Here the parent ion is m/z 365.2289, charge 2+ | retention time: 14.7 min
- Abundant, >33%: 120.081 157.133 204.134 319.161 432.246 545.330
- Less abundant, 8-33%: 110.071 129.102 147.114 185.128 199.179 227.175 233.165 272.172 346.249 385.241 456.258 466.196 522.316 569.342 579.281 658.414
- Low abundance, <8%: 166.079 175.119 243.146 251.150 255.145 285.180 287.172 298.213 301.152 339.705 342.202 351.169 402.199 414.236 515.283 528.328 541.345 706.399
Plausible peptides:
- ALIIDGK (confident)
Monoisotopic mass: 728.4432 Da
Mass error: +0.0 ppm
Explained intensity: 69%
Bonds covered: 6 of 6
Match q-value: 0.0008
Observed mass: 728.443 Da
Order taken from the database: none
Fragment matches:
  129.10 y1-H2O
  147.11 y1
  157.13 a2
  185.13 b2
  199.18 int(LI-CO)
  204.13 y2
  227.18 int(LI)
  298.21 b3
  301.15 y3-H2O
  319.16 y3
  342.20 int(IID)
  414.24 y4-H2O
  432.25 y4
  545.33 y5
  658.41 y6

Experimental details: Digestion of the proteins employed trypsin.